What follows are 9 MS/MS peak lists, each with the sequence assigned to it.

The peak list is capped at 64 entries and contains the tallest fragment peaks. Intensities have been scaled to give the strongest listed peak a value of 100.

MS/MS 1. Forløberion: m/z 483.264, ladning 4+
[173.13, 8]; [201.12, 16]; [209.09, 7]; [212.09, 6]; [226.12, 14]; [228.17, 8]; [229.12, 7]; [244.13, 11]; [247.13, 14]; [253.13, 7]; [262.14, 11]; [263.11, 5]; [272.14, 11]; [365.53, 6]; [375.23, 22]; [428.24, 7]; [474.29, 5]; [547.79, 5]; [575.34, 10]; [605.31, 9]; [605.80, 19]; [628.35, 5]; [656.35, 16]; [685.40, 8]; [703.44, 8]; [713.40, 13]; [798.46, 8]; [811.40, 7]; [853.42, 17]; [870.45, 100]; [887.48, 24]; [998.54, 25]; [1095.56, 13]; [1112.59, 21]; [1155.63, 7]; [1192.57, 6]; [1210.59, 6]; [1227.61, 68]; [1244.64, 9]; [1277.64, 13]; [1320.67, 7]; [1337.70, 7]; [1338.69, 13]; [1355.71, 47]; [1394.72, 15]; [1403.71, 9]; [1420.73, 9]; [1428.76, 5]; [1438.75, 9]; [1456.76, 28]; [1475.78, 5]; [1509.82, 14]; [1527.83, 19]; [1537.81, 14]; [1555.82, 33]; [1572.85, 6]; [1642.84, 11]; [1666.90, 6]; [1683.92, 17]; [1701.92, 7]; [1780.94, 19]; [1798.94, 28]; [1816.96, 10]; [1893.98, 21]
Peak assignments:
m/z 173.13: TV-28 internal
m/z 201.12: TV internal
m/z 228.17: VK internal
m/z 229.12: y2-18
m/z 244.13: DK internal
m/z 247.13: y2
m/z 272.14: b2
m/z 375.23: y3
m/z 428.24: b3
m/z 474.29: y4
m/z 547.79: b9-18(2+)
m/z 575.34: y5
m/z 605.31: b10-18(2+)
m/z 605.80: b10-17(2+)
m/z 628.35: a5
m/z 656.35: b5
m/z 703.44: y6
m/z 853.42: b7-17
m/z 870.45: b7
m/z 887.48: y15(2+)
m/z 998.54: b8
m/z 1095.56: b9-17
m/z 1112.59: b9
m/z 1210.59: b10-17
m/z 1227.61: b10
m/z 1337.70: b11-18
m/z 1338.69: b11-17
m/z 1355.71: b11
m/z 1428.76: a12
m/z 1438.75: b12-18
m/z 1456.76: b12
m/z 1527.83: a13
m/z 1537.81: b13-18
m/z 1555.82: b13
m/z 1666.90: b14-17
m/z 1683.92: b14
m/z 1780.94: b15-18
m/z 1798.94: b15
Sequence: RDRVEVDKNDKTVKDL (firm)

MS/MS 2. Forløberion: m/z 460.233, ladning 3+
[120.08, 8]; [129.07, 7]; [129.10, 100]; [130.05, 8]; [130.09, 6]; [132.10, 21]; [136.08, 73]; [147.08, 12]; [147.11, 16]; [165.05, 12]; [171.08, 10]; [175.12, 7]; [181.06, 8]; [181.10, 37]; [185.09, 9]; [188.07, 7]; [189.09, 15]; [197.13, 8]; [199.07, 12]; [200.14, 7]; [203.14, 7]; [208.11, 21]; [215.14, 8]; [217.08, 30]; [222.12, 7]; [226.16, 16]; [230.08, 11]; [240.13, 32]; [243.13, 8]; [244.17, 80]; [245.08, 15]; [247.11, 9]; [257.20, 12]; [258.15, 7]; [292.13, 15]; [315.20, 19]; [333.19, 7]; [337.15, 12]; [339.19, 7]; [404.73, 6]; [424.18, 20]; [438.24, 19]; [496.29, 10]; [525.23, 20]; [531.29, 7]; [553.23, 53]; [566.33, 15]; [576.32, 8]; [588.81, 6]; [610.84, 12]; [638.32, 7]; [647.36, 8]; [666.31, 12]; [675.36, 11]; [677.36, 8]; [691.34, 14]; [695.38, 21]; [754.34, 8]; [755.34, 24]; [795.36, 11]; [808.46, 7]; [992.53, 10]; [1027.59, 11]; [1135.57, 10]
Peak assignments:
m/z 136.08: imm. Y
m/z 208.11: b2-18
m/z 292.13: y2-18
m/z 337.15: b3-18
m/z 339.19: y5-18(2+)
m/z 404.73: y6(2+)
m/z 424.18: b4-18
m/z 438.24: y3
m/z 553.23: b5-18
m/z 566.33: y4
m/z 666.31: b6-18
m/z 677.36: y5-18
m/z 695.38: y5
m/z 795.36: b7-18
m/z 808.46: y6
m/z 1135.57: y9-18
Sequence: QPESEIEKKQY (good)

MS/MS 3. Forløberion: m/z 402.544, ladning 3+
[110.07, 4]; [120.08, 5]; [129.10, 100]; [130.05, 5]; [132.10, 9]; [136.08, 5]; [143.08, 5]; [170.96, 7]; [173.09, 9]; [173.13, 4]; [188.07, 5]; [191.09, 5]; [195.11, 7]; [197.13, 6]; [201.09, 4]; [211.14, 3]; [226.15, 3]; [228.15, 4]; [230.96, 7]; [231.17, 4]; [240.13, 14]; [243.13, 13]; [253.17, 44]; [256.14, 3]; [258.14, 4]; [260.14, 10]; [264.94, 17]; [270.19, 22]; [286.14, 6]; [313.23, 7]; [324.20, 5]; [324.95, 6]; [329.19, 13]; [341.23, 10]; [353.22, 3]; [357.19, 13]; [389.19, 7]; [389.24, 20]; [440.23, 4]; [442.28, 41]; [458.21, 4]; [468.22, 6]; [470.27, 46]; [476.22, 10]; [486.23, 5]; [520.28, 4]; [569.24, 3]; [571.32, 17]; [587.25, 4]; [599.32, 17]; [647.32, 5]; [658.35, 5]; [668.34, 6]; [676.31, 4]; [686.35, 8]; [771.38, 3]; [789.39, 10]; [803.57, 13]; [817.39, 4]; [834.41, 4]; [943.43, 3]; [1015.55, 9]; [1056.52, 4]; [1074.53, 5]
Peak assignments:
m/z 132.10: y1
m/z 243.13: y2-18
m/z 253.17: b2-17
m/z 270.19: b2
m/z 313.23: a3
m/z 324.20: b3-17
m/z 341.23: b3
m/z 357.19: RAE internal
m/z 389.19: MKE internal
m/z 389.24: y3
m/z 442.28: a4
m/z 470.27: b4
m/z 476.22: ESMK internal
m/z 486.23: RAEE internal
m/z 520.28: y4
m/z 571.32: a5
m/z 599.32: b5
m/z 658.35: a6
m/z 668.34: b6-18
m/z 686.35: b6
m/z 789.39: a7
m/z 817.39: b7
m/z 1056.52: b9-18
m/z 1074.53: b9
Sequence: IRAEESMKEL (firm)

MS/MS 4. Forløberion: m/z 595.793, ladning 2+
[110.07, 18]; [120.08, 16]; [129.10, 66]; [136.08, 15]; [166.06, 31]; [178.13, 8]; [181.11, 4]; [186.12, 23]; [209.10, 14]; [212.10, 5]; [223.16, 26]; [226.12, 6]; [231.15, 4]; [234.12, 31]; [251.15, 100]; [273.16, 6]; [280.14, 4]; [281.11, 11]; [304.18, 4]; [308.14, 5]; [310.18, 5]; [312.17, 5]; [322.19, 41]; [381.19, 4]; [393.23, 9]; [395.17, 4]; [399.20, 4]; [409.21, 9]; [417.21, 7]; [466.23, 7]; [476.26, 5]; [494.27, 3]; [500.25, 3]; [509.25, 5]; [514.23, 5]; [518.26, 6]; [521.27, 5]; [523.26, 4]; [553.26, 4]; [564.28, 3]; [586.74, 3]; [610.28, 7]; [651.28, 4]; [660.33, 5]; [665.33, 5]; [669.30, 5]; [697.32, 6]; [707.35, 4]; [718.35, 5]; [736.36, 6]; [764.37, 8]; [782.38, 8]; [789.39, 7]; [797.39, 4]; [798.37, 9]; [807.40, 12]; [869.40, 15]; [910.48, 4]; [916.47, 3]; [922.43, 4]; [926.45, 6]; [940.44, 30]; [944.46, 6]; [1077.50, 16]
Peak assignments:
m/z 110.07: imm. H
m/z 120.08: imm. F
m/z 181.11: HA-28 internal
m/z 186.12: GK internal
m/z 209.10: HA internal
m/z 223.16: a2
m/z 251.15: b2
m/z 273.16: SGK internal
m/z 280.14: HAA internal
m/z 281.11: y2
m/z 304.18: b3-18
m/z 322.19: b3
m/z 381.19: HAAT internal
m/z 393.23: b4
m/z 409.21: y3
m/z 466.23: y4
m/z 476.26: b5-18
m/z 494.27: b5
m/z 553.26: y5
m/z 610.28: y6
m/z 697.32: y7
m/z 707.35: b8-18
m/z 764.37: b9-18
m/z 782.38: b9
m/z 798.37: y8
m/z 869.40: y9
m/z 910.48: b10
m/z 922.43: y10-18
m/z 940.44: y10
m/z 1077.50: y11
Sequence: LHAATSGSGKFD (firm)

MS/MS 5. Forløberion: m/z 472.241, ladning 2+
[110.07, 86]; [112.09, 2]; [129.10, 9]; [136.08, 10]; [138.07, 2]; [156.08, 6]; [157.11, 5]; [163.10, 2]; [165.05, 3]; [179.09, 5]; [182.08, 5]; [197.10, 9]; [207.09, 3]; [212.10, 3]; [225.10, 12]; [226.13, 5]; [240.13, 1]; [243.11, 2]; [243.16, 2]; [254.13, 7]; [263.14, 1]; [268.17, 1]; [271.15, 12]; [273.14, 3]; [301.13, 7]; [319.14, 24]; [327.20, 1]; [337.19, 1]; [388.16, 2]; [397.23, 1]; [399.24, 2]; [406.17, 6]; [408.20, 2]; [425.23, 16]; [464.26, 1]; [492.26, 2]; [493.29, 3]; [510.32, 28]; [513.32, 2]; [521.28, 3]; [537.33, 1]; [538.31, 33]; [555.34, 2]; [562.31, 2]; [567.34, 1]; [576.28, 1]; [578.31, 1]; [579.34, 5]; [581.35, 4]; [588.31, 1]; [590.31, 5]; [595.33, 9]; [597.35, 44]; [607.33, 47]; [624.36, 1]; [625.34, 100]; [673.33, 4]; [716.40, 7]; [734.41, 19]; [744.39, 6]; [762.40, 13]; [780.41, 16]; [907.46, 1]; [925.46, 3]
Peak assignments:
m/z 110.07: imm. H
m/z 112.09: imm. R-17
m/z 136.08: imm. Y
m/z 182.08: y1
m/z 197.10: SH-28 internal
m/z 207.09: SH-18 internal
m/z 212.10: NP internal
m/z 225.10: SH internal
m/z 243.16: a2
m/z 254.13: b2-17
m/z 268.17: PGL internal
m/z 271.15: b2
m/z 301.13: y2-18
m/z 319.14: y2
m/z 388.16: y3-18
m/z 397.23: a4
m/z 406.17: y3
m/z 408.20: b4-17
m/z 425.23: b4
m/z 492.26: PGLSH internal
m/z 510.32: a5
m/z 521.28: b5-17
m/z 538.31: b5
m/z 576.28: y5
m/z 597.35: a6
m/z 607.33: b6-18
m/z 625.34: b6
m/z 673.33: y6
m/z 734.41: a7
m/z 744.39: b7-18
m/z 762.40: b7
Sequence: RNPGLSHY (firm)

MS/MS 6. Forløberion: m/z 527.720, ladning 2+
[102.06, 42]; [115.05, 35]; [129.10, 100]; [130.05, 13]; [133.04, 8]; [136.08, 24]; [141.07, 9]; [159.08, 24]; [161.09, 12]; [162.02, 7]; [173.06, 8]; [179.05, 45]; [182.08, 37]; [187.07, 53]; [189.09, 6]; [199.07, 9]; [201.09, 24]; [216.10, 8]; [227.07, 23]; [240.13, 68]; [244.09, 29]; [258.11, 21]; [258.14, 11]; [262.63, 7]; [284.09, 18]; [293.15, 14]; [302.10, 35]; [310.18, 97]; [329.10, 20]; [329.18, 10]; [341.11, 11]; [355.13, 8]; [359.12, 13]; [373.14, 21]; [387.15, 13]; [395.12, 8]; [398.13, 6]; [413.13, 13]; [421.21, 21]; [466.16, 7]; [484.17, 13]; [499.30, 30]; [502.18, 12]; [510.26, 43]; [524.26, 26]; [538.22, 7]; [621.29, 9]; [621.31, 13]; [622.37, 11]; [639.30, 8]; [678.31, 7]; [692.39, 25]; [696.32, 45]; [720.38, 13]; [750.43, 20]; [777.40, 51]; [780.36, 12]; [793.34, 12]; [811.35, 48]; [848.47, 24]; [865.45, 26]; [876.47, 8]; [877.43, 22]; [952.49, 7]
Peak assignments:
m/z 102.06: imm. E
m/z 115.05: b2
m/z 136.08: imm. Y
m/z 182.08: y1
m/z 216.10: a3
m/z 244.09: b3
m/z 258.11: GEA internal
m/z 284.09: GED-18 internal
m/z 293.15: y2-17
m/z 302.10: GED internal
m/z 310.18: y2
m/z 329.18: AEK internal
m/z 341.11: b4-18
m/z 359.12: b4
m/z 373.14: DGEA internal
m/z 387.15: GEAE internal
m/z 398.13: b5-18
m/z 421.21: y3-18
m/z 510.26: y4
m/z 621.29: y5-18
m/z 639.30: y5
m/z 678.31: y6-18
m/z 696.32: y6
m/z 793.34: y7-18
m/z 811.35: y7
Sequence: GGEDGEAEKY (firm)

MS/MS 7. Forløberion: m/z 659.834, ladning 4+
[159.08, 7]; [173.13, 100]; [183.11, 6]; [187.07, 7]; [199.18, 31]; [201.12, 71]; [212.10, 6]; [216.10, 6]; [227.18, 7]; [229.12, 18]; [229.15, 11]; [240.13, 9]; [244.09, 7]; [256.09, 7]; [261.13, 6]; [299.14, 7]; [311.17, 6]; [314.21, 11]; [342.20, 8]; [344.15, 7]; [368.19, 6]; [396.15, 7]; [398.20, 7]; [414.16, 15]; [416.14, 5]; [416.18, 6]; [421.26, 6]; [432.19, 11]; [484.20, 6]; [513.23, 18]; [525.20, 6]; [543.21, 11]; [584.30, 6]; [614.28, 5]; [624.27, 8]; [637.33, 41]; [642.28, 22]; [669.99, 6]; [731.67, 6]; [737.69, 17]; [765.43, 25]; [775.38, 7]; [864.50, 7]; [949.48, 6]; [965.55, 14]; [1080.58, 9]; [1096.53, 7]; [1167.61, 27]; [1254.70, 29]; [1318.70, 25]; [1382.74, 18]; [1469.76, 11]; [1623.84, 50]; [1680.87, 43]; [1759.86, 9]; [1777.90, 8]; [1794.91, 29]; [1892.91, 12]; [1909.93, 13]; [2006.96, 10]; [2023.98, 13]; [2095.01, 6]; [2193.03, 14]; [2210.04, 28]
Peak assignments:
m/z 159.08: DA-28 internal
m/z 173.13: a2
m/z 183.11: b2-18
m/z 187.07: DA internal
m/z 199.18: II-28 internal
m/z 201.12: b2
m/z 212.10: GPG internal
m/z 227.18: II internal
m/z 229.12: ID internal
m/z 299.14: GPGS internal
m/z 314.21: b3
m/z 342.20: IID internal
m/z 416.14: DAND internal
m/z 421.26: y3
m/z 584.30: y10(2+)
m/z 637.33: y5
m/z 765.43: y6
m/z 864.50: y7
m/z 965.55: y8
m/z 1080.58: y9
m/z 1096.53: y21-18(2+)
m/z 1167.61: y10
m/z 1382.74: y12
m/z 1469.76: y13
m/z 1623.84: y15
m/z 1680.87: y16
m/z 1794.91: y17
m/z 1892.91: y18-17
m/z 1909.93: y18
m/z 2006.96: y19-17
m/z 2023.98: y19
m/z 2095.01: y20
m/z 2193.03: y21-17
m/z 2210.04: y21
Sequence: TVIIDANDNGPGSSKSDTVKSERVF (firm)

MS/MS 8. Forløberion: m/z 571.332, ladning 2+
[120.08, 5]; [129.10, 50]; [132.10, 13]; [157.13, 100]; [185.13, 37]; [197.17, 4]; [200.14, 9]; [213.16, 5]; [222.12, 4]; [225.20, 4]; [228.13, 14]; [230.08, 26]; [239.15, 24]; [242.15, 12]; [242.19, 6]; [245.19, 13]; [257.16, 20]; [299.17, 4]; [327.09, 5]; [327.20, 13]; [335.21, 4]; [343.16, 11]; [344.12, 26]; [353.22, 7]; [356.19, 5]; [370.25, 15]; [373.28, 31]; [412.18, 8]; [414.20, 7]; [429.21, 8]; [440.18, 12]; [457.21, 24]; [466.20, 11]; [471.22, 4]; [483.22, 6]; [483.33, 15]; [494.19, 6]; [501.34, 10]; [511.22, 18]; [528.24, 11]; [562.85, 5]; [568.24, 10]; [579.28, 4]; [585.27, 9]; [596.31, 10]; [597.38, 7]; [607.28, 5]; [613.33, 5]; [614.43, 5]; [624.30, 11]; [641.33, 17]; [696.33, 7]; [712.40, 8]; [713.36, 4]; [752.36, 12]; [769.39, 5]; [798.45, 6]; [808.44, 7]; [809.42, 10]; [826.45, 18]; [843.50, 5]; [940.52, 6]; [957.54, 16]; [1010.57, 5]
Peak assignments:
m/z 132.10: y1
m/z 157.13: a2
m/z 185.13: b2
m/z 200.14: LN-28 internal
m/z 228.13: LN internal
m/z 230.08: ND internal
m/z 242.15: IQ internal
m/z 242.19: KL internal
m/z 245.19: y2
m/z 257.16: QK internal
m/z 299.17: b3
m/z 343.16: LND internal
m/z 344.12: NDN internal
m/z 356.19: NIQ internal
m/z 370.25: IQK internal
m/z 373.28: y3
m/z 414.20: b4
m/z 457.21: LNDN internal
m/z 471.22: DNIQ internal
m/z 483.33: y4-18
m/z 501.34: y4
m/z 511.22: b5-17
m/z 528.24: b5
m/z 613.33: a6
m/z 614.43: y5
m/z 624.30: b6-17
m/z 641.33: b6
m/z 752.36: b7-17
m/z 769.39: b7
m/z 843.50: y7
m/z 940.52: y8-17
m/z 957.54: y8
m/z 1010.57: b9
Sequence: ALNDNIQKLL (firm)

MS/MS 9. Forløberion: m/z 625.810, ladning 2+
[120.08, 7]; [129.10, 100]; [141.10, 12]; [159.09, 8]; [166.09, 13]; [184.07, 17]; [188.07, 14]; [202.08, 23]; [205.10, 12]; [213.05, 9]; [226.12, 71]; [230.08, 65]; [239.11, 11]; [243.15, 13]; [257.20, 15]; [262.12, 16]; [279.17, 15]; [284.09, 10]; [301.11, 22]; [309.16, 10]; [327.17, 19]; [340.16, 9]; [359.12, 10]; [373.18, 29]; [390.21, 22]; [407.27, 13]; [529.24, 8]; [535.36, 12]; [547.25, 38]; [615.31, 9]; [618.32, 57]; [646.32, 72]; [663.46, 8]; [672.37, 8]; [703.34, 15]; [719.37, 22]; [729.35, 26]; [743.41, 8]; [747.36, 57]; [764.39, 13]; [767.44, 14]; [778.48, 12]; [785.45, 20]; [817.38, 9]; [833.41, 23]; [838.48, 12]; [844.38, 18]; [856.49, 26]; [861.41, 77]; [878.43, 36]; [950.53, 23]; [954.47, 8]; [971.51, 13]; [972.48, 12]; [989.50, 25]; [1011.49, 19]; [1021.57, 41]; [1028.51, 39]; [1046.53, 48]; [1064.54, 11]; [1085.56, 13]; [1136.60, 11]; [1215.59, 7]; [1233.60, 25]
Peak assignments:
m/z 159.09: imm. W
m/z 205.10: y1
m/z 262.12: y2
m/z 373.18: b3
m/z 390.21: y3
m/z 529.24: b5-18
m/z 547.25: b5
m/z 618.32: a6
m/z 646.32: b6
m/z 719.37: a7
m/z 729.35: b7-18
m/z 747.36: b7
m/z 833.41: a8
m/z 844.38: b8-17
m/z 861.41: b8
m/z 878.43: y8
m/z 972.48: b9-17
m/z 989.50: b9
m/z 1028.51: b10-18
m/z 1046.53: b10
Sequence: RTDSSVTNKGW (firm)

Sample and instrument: Sample origin: Caenorhabditis elegans. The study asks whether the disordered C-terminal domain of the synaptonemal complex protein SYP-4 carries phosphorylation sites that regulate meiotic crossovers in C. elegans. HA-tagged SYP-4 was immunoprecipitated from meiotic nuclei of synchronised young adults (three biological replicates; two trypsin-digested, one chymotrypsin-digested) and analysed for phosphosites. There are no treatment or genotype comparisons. Digestion enzyme: chymotrypsin.